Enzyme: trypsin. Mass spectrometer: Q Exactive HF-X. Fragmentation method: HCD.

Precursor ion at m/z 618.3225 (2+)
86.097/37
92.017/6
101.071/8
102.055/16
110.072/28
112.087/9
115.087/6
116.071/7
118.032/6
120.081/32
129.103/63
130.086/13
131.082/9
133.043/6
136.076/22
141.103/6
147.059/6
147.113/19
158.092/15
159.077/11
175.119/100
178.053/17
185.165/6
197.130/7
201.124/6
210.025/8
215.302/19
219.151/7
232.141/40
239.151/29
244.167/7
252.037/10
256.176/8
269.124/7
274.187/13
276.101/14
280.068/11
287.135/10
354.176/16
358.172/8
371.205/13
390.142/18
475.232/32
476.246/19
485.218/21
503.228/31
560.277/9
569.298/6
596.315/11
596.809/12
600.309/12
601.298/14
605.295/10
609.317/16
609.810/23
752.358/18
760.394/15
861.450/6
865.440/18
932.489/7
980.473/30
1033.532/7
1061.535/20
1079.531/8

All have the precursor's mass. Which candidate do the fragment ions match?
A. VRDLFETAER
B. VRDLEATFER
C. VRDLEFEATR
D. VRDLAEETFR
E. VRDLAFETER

Selected: A, VRDLFETAER.

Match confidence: 99%
Fragment ions:
  175.119 y1+
  476.246 y4+
  605.295 y5+
  752.358 y6+
  865.440 y7+
  980.473 y8+
  256.176 b2+
  371.205 b3+
  760.394 b6+
  861.450 b7+
  932.489 b8+
  1061.535 b9+
  158.092 y1-NH3+
  287.135 y2-NH3+
  358.172 y3-NH3+
  560.277 y9-NH3++
  239.151 b2-NH3+
  354.176 b3-NH3+
  1033.532 a9+
  609.317 prec-H2O++
  609.810 prec-NH3++
  86.097 Imm-L/I
  102.055 Imm-E
  112.087 Imm-R-NH3
  120.081 Imm-F